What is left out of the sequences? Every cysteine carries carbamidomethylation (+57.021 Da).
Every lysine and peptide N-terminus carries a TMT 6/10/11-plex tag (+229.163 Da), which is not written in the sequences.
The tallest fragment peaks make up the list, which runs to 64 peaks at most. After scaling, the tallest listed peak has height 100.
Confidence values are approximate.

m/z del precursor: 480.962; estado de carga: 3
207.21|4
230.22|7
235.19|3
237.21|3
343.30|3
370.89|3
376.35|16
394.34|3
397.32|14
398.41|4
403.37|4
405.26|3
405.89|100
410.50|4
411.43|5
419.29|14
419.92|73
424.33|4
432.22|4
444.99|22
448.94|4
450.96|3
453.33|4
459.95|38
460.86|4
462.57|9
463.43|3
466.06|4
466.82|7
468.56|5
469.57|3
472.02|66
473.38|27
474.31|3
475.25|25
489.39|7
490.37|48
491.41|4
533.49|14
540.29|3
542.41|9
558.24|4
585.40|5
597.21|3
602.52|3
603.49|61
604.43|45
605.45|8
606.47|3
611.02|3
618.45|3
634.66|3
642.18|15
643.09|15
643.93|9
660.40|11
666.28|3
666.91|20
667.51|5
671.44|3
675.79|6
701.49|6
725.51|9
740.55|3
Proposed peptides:
1) IFNPHLNK [almost certain, 99%]
Molecular formula: C62[13C]8H111N15[15N]2O15
Species: Homo sapiens
Observed mass: 1439.864 Da
What each peak is: {"343.30": "b1", "376.35": "y1", "419.29": "y5++", "419.92": "b5++", "473.38": "y2-NH3 or b2-NH3", "475.25": "p-H2O+++", "490.37": "y2 or b2", "533.49": "b7++", "585.40": "y3-H2O", "603.49": "y3", "701.49": "b4", "740.55": "y4"}

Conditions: Sample source (organism): Homo sapiens. Protein digestion was performed with trypsin. Spectra were acquired by CID fragmentation; the instrument was Orbitrap Fusion Lumos. Fragments were measured at unit resolution, so match them within 0.5 m/z.